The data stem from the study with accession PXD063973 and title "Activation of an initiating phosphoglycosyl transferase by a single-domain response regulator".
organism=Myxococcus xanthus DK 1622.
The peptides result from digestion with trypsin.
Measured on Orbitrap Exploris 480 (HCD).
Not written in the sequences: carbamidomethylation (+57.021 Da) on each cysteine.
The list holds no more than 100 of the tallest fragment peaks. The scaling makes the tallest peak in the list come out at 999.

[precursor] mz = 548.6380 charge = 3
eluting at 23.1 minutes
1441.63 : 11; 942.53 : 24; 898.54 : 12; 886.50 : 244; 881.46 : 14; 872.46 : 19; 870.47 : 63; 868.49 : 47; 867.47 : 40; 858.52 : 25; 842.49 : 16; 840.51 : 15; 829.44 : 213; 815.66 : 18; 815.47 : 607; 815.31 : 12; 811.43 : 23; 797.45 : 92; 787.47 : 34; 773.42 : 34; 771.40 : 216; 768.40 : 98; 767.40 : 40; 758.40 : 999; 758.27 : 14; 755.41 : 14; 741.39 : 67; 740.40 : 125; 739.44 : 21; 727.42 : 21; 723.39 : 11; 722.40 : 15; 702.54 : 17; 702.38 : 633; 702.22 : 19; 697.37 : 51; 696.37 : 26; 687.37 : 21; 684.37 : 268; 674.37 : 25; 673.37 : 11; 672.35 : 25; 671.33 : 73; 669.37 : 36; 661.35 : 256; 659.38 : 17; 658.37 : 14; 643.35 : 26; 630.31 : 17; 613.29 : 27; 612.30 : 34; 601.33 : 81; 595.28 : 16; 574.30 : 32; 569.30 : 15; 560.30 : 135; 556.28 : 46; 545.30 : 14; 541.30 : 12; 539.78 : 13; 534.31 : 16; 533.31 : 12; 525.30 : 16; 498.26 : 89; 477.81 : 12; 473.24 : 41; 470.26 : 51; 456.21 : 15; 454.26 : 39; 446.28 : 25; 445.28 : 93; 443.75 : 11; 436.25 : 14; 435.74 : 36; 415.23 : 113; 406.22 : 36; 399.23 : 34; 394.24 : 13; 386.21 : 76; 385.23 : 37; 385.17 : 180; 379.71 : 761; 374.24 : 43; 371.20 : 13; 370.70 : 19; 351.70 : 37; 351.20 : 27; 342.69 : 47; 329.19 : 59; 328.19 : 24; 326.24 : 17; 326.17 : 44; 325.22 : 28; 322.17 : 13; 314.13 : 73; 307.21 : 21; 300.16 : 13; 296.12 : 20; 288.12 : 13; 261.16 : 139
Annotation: [(261.16, "y2 +NK"), (374.24, "y3 +I"), (445.28, "y4 +A"), (560.30, "y5 +D"), (661.35, "y6 +T"), (758.40, "y7 +P"), (379.71, "y7^2"), (829.44, "y8 +A"), (415.23, "y8^2"), (942.53, "y9 +I"), (325.22, "b3 +KPV"), (454.26, "b4 +E"), (601.33, "b5 +F"), (702.38, "b6 +T"), (351.70, "b6^2"), (815.47, "b7 +I"), (886.50, "b8 +A"), (443.75, "b8^2"), (643.35, "y6-H2O"), (322.17, "y6-H2O^2"), (740.40, "y7-H2O"), (370.70, "y7-H2O^2"), (811.43, "y8-H2O"), (406.22, "y8-H2O^2"), (307.21, "b3-H2O"), (436.25, "b4-H2O"), (684.37, "b6-H2O"), (342.69, "b6-H2O^2"), (797.45, "b7-H2O"), (399.23, "b7-H2O^2"), (868.49, "b8-H2O"), (787.47, "a7"), (288.12, "int. TDA"), (296.12, "int. PTD-H2O"), (300.16, "int. DAI"), (314.13, "int. PTD"), (326.17, "int. PVE"), (385.17, "int. APTD"), (473.24, "int. PVEF"), (498.26, "int. PTDAI"), (612.30, "int. PTDAIN"), (687.37, "int. PVEFTI")]
Peptide: KPVEFTIAPTDAINK (secure)
Formula: C75H122N18O23 | Calculated monoisotopic mass: 1642.8930 Da | Precursor error: -0.5 ppm | Backbone bonds with an ion: 11 of 14 | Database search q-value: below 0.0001 | Source protein: acetyl-CoA C-acetyltransferase (MXAN_3791, Q1D5V0) | Taxon: Myxococcus xanthus | Measured neutral mass: 1642.892 Da | Order not fixed by the main ion series: K1-V3, N14-K15